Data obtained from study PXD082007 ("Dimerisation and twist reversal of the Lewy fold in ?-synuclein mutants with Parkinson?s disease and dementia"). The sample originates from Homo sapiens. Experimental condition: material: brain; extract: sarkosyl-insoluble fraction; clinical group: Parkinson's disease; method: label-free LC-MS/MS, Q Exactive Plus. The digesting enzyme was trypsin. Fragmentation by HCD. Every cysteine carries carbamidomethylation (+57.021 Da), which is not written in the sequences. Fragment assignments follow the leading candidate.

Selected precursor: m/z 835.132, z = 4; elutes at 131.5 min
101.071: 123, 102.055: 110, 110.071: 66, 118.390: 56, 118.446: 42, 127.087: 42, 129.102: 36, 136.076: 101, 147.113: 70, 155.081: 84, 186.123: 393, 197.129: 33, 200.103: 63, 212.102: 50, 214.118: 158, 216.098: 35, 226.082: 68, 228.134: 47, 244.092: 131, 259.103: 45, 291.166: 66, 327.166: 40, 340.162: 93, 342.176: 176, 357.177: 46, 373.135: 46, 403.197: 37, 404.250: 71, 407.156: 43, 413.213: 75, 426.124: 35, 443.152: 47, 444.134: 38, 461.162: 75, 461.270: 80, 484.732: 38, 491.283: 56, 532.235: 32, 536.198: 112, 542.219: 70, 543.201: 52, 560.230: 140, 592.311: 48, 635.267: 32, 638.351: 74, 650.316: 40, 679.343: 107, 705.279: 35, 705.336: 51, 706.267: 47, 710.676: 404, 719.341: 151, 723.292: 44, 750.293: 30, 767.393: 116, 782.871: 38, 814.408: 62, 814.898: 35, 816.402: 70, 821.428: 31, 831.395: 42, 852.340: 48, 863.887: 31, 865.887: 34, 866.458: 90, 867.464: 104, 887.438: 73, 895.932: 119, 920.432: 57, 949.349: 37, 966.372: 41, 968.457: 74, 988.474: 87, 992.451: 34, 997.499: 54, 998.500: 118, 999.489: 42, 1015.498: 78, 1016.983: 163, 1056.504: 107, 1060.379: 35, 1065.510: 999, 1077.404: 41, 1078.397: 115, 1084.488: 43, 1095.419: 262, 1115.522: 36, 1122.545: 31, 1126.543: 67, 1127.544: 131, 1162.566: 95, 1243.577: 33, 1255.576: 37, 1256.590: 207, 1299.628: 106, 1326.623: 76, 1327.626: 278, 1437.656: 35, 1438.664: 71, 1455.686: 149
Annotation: {"y1": 147.113, "y3": 291.166, "y4": 404.250, "y5": 461.270, "y6": 592.311, "y7": 679.343, "y8": 816.402, "y9": 887.438, "y10": 1015.498, "y11": 1162.566, "y12": 1299.628, "y12++": 650.316, "y15++": 814.408, "y16++": 895.932, "y18++": 988.474, "y19++": 1016.983, "y20++": 1065.510, "y20+++": 710.676, "b3": 259.103, "b5": 461.162, "b6": 560.230, "b7": 723.292, "b8": 852.340, "b9": 966.372, "b10": 1095.419, "y1-H2O": 129.102, "y20-H2O++": 1056.504, "b5-H2O": 443.152, "b5-NH3": 444.134, "b6-H2O": 542.219, "b6-NH3": 543.201, "b7-H2O": 705.279, "b7-NH3": 706.267, "b9-NH3": 949.349, "b10-H2O": 1077.404, "b10-NH3": 1078.397, "a6": 532.235, "int. PG-CO": 127.087, "int. PG": 155.081, "int. QA": 200.103, "int. PGG": 212.102, "int. TN": 216.098, "int. EN-H2O": 226.082, "int. NL": 228.134, "int. EN": 244.092, "int. PGGQ": 340.162, "int. NEI": 357.177, "int. ENE": 373.135, "int. YEN": 407.156, "int. YENE": 536.198, "Imm-Q": 101.071, "Imm-E": 102.055, "Imm-H": 110.071, "Imm-Y": 136.076}
Top candidate: SGNSDVYENEIPGGQYTNLHFQAHSMGLGSK
Match confidence: 0.99
Other contenders: n/a
PTMs: none
Cleavages seen: 23 of 30
Protein: Pyruvate carboxylase, mitochondrial (PC, P11498)
Position in protein: 856-886
Residues the ladder does not order: S1-N3, S4-D5, G14-Q15, T17-L19, G29-S30
Probably co-isolated: NVQAEEMVEFSSGLK/2 at m/z 834.40, with b2 214.118, b3 342.176, b4 413.213, y5 491.283, y6 638.351, y7 767.393, y8 866.458, y9 997.499, y10 1126.543, y12 1326.623